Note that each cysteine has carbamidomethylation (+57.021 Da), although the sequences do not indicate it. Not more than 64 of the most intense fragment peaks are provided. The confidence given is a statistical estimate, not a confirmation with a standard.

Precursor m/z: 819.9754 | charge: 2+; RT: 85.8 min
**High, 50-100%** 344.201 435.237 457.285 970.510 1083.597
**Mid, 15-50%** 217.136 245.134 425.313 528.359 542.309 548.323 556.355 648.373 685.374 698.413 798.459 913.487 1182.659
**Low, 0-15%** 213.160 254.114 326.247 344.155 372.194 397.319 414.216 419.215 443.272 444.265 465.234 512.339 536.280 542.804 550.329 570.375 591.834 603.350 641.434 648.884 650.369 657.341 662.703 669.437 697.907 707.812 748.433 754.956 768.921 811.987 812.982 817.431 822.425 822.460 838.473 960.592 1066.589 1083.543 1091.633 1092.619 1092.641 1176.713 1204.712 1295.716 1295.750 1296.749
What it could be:
1. MLVLVLGDLHIPYR (confidence 99%)
Modifications: none
Theoretical neutral mass: 1637.9327 Da
Error: +2.2 ppm
Share of listed intensity explained: 77%
Backbone bonds with an ion: 10 of 13
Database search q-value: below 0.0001
Measured neutral mass: 1637.936 Da
Order not shown by the fragments: M1-L2, P12-R14
Fragment ions: [(213.160, "internal LV"), (217.136, "a2"), (245.134, "b2"), (344.201, "b3"), (425.313, "internal LVLV"), (435.237, "y3"), (457.285, "b4"), (528.359, "a5"), (542.309, "y9²⁺"), (548.323, "y4"), (556.355, "b5"), (591.834, "y10²⁺"), (648.373, "y11²⁺"), (669.437, "b6"), (685.374, "y5"), (697.907, "y12²⁺"), (798.459, "y6"), (913.487, "y7"), (970.510, "y8"), (1066.589, "y9-NH3"), (1083.597, "y9"), (1091.633, "b10"), (1176.713, "a11"), (1182.659, "y10"), (1204.712, "b11"), (1295.750, "y11"), (1296.749, "y11 13C")]

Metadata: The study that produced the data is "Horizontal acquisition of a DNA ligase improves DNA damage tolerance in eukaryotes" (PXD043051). Sample source (organism): Adineta vaga. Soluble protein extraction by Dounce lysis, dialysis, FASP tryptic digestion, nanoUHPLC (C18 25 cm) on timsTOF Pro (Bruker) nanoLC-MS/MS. Sample conditions: material: whole animal soluble protein extract. For digestion, trypsin was used. Measurements were performed with timsTOF Pro as the instrument.